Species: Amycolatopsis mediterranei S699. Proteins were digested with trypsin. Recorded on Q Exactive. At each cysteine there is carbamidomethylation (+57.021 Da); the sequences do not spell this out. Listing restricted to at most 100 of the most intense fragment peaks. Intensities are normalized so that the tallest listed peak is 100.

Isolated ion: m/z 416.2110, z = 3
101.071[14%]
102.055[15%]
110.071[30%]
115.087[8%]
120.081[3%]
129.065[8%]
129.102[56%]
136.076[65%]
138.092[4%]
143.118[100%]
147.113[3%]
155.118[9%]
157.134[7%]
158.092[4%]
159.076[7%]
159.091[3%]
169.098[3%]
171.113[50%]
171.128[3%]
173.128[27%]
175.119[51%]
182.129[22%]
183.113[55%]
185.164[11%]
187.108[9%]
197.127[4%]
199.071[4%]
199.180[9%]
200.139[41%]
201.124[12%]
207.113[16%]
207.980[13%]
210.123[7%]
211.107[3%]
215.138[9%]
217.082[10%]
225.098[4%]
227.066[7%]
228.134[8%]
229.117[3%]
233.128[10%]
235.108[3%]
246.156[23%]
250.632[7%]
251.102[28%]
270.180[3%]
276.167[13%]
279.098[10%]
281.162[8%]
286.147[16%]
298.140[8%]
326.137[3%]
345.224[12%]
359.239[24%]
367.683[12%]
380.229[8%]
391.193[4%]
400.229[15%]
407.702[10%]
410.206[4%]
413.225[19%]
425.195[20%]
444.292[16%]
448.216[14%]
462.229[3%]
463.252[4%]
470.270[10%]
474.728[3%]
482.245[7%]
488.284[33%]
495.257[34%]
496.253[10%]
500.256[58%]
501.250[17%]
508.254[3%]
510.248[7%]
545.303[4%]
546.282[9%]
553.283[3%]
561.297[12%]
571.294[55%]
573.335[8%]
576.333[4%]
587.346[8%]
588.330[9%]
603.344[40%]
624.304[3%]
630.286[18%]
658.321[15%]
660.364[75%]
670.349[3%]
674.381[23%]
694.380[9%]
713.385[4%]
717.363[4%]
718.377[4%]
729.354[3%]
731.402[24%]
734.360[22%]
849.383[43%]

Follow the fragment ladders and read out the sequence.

The 3+ precursor ion, m/z 416.2110, has neutral mass 1245.611 Da.

y ladder, starting at 19.018 for water plus a proton, read from the C-terminus:
y1 175.119: +156.101 = R
y2 276.167: +101.048 = T
y3 413.225: +137.058 = H
y4 500.256: +87.031 = S
y5 571.294: +71.038 = A
y6 734.360: +163.066 = Y
y7 849.383: +115.023 = D
Last y ion to whole peptide (MH+): 397.24 = an open gap

Reading, N- to C-terminus: [gap 397.24]DYASHTR (unresolved stretches are given as masses).

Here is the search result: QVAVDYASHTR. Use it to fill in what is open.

- QVAV: calculated 397.233, observed 397.24
Calculated mass 1245.610 Da; observed 1245.611 Da.

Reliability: very high, 99%
Ions assigned: 175.119 [y1], 276.167 [y2], 413.225 [y3], 207.113 [y3++], 500.256 [y4], 250.632 [y4++], 571.294 [y5], 286.147 [y5++], 734.360 [y6], 367.683 [y6++], 849.383 [y7], 425.195 [y7++], 474.728 [y8++], 510.248 [y9++], 228.134 [b2], 158.092 [y1-NH3], 482.245 [y4-H2O], 553.283 [y5-H2O], 501.250 [y9-H2O++], 210.123 [b2-H2O], 211.107 [b2-NH3], 281.162 [b3-H2O], 380.229 [b4-H2O], 495.257 [b5-H2O], 658.321 [b6-H2O], 729.354 [b7-H2O], 101.071 [a1], 200.139 [a2], 410.206 [precursor-H2O+++], 270.180 [int(VAV)], 110.071 [immonium H], 136.076 [immonium Y]